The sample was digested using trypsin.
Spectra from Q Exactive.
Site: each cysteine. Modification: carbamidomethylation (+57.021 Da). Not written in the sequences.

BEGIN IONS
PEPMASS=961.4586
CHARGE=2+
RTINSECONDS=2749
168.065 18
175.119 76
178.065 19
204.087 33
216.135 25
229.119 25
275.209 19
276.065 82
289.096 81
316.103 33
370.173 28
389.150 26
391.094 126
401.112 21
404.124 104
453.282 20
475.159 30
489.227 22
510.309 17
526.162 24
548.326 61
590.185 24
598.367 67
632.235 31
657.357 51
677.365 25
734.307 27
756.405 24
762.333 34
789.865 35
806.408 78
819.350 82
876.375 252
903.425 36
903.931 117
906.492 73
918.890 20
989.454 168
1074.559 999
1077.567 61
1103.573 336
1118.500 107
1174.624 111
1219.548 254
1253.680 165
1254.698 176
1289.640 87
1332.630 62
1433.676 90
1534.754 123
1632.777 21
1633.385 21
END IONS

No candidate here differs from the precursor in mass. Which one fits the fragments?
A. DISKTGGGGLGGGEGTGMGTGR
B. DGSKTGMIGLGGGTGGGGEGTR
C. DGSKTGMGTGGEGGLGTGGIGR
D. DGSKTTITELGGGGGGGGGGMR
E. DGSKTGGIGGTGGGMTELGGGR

The answer is D.

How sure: 99%
Ion assignments: y1 175.119 | b4-H2O 370.173 | b5 489.227 | y10 762.333 | y11 819.350 | y12 876.375 | y21++ 903.931 | y13 989.454 | b11 1103.573 | y14 1118.500 | y15 1219.548 | y16 1332.630 | y17 1433.676